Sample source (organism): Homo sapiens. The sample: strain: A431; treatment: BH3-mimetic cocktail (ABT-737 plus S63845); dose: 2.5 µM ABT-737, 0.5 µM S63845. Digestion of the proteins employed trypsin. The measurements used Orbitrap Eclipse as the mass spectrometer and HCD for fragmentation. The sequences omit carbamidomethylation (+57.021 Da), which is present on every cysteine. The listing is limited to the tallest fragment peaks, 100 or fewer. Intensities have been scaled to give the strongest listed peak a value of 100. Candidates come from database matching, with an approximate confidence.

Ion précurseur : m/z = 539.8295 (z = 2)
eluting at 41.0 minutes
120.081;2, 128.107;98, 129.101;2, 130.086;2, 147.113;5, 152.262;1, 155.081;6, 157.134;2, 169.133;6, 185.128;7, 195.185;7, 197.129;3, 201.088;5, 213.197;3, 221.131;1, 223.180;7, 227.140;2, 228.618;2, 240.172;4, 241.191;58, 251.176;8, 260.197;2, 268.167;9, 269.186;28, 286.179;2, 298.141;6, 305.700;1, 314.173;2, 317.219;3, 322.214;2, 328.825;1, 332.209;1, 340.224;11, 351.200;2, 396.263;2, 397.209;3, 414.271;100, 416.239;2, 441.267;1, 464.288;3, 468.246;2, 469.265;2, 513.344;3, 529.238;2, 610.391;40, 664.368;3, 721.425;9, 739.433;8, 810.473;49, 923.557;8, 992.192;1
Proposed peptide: (ac)-LLAEPVPGIK, probability 85%
Formula: C51H87N11O14
Calculated monoisotopic mass: 1077.6434 Da
Precursor error: +1.0 ppm
Explained intensity: 92%
Backbone bonds with an ion: 9 of 9
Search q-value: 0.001
Precursor neutral mass: 1077.644 Da
Order not shown by the fragments: none
Fragment matches: {"128.107": "a1", "129.101": "y1-H2O", "130.086": "y1-NH3", "147.113": "y1", "155.081": "int(PG)", "157.134": "int(LA-CO)", "169.133": "int(PV-CO)", "185.128": "int(LA)", "197.129": "int(PV)", "201.088": "int(AE)", "241.191": "a2", "251.176": "b2-H2O", "260.197": "y2", "268.167": "int(PGI)", "269.186": "b2", "298.141": "int(AEP)", "305.700": "y6++", "314.173": "int(LAE)", "317.219": "y3", "322.214": "b3-H2O", "340.224": "b3", "351.200": "int(PVPG)", "396.263": "y4-H2O", "397.209": "int(AEPV)", "414.271": "y4", "464.288": "int(PVPGI)", "469.265": "b4", "513.344": "y5", "610.391": "y6", "721.425": "y7-H2O", "739.433": "y7", "810.473": "y8", "923.557": "y9"}